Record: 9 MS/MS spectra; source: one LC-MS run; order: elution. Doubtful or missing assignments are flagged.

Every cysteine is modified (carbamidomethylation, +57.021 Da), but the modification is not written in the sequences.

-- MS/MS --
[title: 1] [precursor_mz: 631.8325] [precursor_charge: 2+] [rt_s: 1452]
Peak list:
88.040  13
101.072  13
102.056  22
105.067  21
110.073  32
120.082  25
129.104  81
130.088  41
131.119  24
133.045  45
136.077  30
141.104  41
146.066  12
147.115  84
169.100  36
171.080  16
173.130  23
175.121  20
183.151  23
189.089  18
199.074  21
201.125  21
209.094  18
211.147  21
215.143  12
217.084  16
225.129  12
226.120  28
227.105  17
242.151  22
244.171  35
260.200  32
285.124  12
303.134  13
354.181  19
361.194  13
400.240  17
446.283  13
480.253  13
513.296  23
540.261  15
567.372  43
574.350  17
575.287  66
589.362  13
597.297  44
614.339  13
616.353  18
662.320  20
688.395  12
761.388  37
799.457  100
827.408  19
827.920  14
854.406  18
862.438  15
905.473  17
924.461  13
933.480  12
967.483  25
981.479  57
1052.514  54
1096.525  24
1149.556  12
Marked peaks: [(101.072, "imm(Q)"), (102.056, "imm(E)"), (136.077, "imm(Y)"), (175.121, "y1+"), (183.151, "a2+"), (211.147, "b2+"), (575.287, "y10++"), (761.388, "y6+"), (924.461, "y7+"), (981.479, "y8+"), (1052.514, "y9+")]
Top hit: LPAGYSLEEQR (prob. 0.99)
Residues the ladder does not order: S6-Q10

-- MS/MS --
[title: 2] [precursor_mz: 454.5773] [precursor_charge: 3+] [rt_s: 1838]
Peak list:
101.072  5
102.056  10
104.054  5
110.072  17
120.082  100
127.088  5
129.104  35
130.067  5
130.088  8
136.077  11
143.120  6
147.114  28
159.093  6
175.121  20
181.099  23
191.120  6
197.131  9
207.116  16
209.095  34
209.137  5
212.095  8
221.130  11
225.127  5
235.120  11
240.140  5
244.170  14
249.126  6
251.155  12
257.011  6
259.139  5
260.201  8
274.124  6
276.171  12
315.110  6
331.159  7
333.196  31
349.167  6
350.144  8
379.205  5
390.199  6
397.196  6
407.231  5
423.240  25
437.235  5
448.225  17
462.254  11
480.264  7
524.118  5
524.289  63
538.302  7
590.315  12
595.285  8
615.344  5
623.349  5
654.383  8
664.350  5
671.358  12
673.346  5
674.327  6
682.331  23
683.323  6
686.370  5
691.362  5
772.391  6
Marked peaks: [(101.072, "imm(Q)"), (110.072, "imm(H)"), (120.082, "imm(F)"), (175.121, "y1+"), (259.139, "y2-NH3+"), (276.171, "y2+"), (331.159, "b3-H2O+"), (349.167, "b3+"), (423.240, "y3+"), (462.254, "b4+"), (480.264, "int. HLQT"), (524.289, "y4+"), (590.315, "b5+"), (671.358, "y5+"), (673.346, "b6-H2O+"), (674.327, "b6-NH3+"), (691.362, "b6+")]
Top hit: NPHLQTFTFTR (prob. 0.99)
Residues the ladder does not order: N1-H3

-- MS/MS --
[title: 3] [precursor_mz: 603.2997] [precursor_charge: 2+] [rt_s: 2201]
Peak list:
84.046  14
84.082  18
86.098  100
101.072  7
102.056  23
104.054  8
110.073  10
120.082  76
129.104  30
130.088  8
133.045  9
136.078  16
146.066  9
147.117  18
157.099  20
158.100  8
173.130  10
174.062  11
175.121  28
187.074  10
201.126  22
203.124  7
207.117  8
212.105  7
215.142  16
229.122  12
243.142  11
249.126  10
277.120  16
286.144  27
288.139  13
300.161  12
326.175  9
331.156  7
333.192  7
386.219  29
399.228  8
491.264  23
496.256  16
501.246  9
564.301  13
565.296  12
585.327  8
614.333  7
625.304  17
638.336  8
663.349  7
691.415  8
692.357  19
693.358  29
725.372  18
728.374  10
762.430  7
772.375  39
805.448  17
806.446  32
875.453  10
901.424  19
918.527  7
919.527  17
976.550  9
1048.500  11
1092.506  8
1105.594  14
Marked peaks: [(86.098, "imm(L/I)"), (120.082, "imm(F)"), (133.045, "imm(C(cam))"), (175.121, "y1+"), (326.175, "int. LDP"), (386.219, "y3+"), (501.246, "y4+"), (614.333, "y5+"), (728.374, "y6+"), (875.453, "y7+"), (1092.506, "y9+")]
Top hit: IGCFNLDPNR (prob. 0.95)
Residues the ladder does not order: G2-C3, P8-N9

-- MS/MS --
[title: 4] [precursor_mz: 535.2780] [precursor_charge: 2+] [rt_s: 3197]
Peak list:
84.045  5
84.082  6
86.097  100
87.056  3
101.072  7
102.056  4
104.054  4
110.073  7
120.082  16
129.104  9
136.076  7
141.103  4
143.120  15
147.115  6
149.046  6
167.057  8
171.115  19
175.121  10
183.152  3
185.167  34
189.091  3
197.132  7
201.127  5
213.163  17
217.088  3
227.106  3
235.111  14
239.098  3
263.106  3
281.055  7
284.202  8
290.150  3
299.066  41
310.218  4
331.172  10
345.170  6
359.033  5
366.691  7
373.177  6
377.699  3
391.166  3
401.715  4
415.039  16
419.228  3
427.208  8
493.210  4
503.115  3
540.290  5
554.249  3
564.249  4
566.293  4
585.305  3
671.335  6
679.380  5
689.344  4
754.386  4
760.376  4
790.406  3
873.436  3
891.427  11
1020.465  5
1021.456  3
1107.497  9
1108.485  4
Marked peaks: [(84.045, "imm(Q-NH3)"), (84.082, "imm(K-NH3)"), (86.097, "imm(L/I)"), (87.056, "imm(N)"), (101.072, "imm(Q)"), (120.082, "imm(F)"), (129.104, "y1-H2O+"), (147.115, "y1+"), (235.111, "a2+"), (263.106, "b2+"), (391.166, "b3+"), (419.228, "y4+"), (566.293, "y5+"), (679.380, "y6+"), (790.406, "y7-NH3+")]
Top hit: DFQLFTGNK (prob. 0.70)

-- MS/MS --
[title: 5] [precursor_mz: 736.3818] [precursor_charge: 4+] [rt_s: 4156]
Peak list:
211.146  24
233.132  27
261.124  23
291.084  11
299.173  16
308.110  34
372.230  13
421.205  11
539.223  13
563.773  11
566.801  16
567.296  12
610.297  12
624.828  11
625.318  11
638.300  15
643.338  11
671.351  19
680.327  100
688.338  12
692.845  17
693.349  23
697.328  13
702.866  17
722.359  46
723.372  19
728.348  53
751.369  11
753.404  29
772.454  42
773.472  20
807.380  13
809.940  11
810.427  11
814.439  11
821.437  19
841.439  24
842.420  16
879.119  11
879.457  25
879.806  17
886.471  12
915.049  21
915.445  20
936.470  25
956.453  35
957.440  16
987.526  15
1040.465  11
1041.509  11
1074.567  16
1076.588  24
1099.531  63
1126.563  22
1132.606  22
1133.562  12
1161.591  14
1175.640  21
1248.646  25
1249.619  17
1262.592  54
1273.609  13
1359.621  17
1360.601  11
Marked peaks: [(308.110, "b2+"), (372.230, "y3+"), (624.828, "y11++"), (702.866, "y13++"), (753.404, "y14++"), (772.454, "y6+"), (809.940, "y15++"), (841.439, "y23+++"), (879.119, "y24+++"), (879.457, "y24+++ M+1"), (987.526, "y8+"), (1074.567, "y9+"), (1161.591, "y10+"), (1248.646, "y11+")]
Top hit: FCLQNAQHDPLLTGVSSSTNPFRPQK (prob. 0.90)
Residues the ladder does not order: F1-C2, Q4-L11, G14-V15, T19-N20, P21-R23, P24-K26

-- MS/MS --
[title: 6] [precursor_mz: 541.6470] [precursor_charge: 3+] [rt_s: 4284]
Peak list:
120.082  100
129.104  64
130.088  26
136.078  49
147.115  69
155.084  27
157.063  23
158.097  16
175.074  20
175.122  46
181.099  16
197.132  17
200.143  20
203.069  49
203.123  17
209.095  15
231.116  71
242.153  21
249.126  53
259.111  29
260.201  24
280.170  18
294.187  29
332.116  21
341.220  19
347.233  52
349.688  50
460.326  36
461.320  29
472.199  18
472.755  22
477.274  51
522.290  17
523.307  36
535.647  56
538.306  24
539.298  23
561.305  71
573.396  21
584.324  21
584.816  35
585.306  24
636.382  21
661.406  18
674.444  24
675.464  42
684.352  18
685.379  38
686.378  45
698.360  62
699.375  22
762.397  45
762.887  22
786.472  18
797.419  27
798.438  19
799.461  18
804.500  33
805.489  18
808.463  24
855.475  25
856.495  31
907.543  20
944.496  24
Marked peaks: [(120.082, "imm(F)"), (175.122, "y1+"), (209.095, "b2-NH3+"), (341.220, "int. VLQ"), (349.688, "y6++"), (472.755, "y8++"), (523.307, "b9-NH3++"), (535.647, "parent-H2O+++"), (561.305, "y5+"), (584.324, "y10-H2O++"), (584.816, "y10-NH3++"), (661.406, "b6-H2O+"), (698.360, "y6+"), (797.419, "y7+"), (808.463, "b7-H2O+"), (907.543, "b8-H2O+"), (944.496, "y8+")]
Top hit: QPVLQIFVHGESLR (prob. 0.85)
Residues the ladder does not order: Q1-I6, G10-L13

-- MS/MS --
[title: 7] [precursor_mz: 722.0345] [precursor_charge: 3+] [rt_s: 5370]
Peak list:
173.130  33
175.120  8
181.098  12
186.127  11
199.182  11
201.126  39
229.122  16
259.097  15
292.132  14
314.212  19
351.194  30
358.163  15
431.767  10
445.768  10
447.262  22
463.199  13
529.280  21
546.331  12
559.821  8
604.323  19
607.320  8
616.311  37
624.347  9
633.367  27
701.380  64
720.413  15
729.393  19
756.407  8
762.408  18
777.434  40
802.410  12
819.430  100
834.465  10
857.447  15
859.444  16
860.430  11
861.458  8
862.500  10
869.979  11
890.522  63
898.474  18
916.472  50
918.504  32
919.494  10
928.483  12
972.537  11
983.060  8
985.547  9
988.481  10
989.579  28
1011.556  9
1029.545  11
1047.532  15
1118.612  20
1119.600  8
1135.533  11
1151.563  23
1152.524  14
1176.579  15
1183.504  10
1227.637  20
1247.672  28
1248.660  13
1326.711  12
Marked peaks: [(175.120, "y1+"), (351.194, "y6++"), (604.323, "y5+"), (701.380, "y6+"), (802.410, "y7+"), (859.444, "y8+"), (916.472, "y9+"), (1011.556, "y10-H2O+"), (1029.545, "y10+")]
Top hit: FGQAATMEGIGAIGGTPPAFNR picked at isotope +1 (prob. 0.50); FGQ(deam)AATMEGIGAIGGTPPAFNR (prob. 0.30)
A deamidated peptide is hard to tell from a heavier isotope of the unmodified one.

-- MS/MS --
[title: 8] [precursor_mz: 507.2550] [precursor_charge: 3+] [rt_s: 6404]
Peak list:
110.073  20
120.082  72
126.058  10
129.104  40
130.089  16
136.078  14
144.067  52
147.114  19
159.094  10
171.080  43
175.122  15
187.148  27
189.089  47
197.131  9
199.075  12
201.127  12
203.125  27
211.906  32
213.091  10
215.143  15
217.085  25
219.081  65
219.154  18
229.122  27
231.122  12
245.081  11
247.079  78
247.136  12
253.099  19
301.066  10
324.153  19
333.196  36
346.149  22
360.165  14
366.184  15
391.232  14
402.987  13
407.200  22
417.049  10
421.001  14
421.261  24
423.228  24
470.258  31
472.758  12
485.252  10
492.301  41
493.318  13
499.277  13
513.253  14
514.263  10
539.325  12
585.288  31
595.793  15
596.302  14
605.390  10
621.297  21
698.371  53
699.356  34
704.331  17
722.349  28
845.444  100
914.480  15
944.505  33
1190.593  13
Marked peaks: [(110.073, "imm(H)"), (120.082, "imm(F)"), (129.104, "y1-H2O+"), (130.089, "y1-NH3+"), (147.114, "y1+"), (159.094, "imm(W)"), (189.089, "a2+"), (199.075, "b2-H2O+"), (217.085, "b2+"), (333.196, "y2+"), (346.149, "int. DMV"), (360.165, "int. LDM"), (366.184, "int. LDH"), (423.228, "y6++"), (470.258, "y3+"), (472.758, "y7++"), (513.253, "int. FLDH"), (585.288, "y4+"), (595.793, "y9++"), (698.371, "y5+"), (845.444, "y6+"), (944.505, "y7+"), (1190.593, "y9+")]
Top hit: DTLDMVFLDHWK (prob. 0.99)
Residues the ladder does not order: D1-T2, D4-M5

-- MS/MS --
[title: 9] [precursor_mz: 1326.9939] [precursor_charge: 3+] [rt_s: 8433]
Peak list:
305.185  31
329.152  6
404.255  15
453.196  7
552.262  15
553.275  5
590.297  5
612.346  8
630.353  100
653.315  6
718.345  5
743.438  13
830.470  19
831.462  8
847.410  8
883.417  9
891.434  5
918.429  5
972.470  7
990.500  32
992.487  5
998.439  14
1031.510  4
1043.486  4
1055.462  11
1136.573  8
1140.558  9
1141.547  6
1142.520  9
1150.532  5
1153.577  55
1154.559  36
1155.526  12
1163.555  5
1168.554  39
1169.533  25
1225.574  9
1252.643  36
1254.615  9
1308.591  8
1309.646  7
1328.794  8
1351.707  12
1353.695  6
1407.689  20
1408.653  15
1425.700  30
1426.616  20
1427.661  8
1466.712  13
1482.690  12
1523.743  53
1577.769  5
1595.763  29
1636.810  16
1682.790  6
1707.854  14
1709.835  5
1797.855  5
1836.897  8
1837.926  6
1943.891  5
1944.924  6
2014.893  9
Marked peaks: [(305.185, "y3+"), (404.255, "y4+"), (453.196, "b3+"), (552.262, "b4+"), (612.346, "y6-H2O+"), (630.353, "y6+"), (653.315, "b5+"), (743.438, "y7+"), (830.470, "y8+"), (883.417, "b7+"), (972.470, "b18++"), (990.500, "y9+"), (998.439, "b8+"), (1055.462, "b9+"), (1140.558, "y21-NH3++"), (1150.532, "b10-H2O+"), (1153.577, "y10+"), (1163.555, "b22-NH3++"), (1168.554, "b10+"), (1225.574, "b11+"), (1252.643, "y11+"), (1308.591, "b12-H2O+"), (1351.707, "y12+"), (1407.689, "b13-H2O+"), (1408.653, "b13-NH3+"), (1425.700, "b13+"), (1466.712, "y13+"), (1482.690, "b14+"), (1523.743, "y14+"), (1577.769, "b15-H2O+"), (1595.763, "b15+"), (1636.810, "y15+"), (1682.790, "b16+"), (1707.854, "y16+"), (1836.897, "y17+"), (1943.891, "b18+")]
Top hit: HEWVTTEN(deam)GIGTVGISNFAQEALGDVVYCSLPEVGTK (prob. 0.98)
Residues the ladder does not order: H1-W3, T6-E7, T12-V13, N17-F18, A19-Q20, P32-E33, G35-K37

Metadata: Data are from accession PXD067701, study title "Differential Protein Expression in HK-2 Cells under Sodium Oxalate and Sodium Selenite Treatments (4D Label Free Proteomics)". Derived from Homo sapiens. Sample details: strain: HK-2; material: cells; treatment: sodium oxalate. The peptides result from digestion with trypsin. Spectra from Q Exactive, fragmentation method HCD.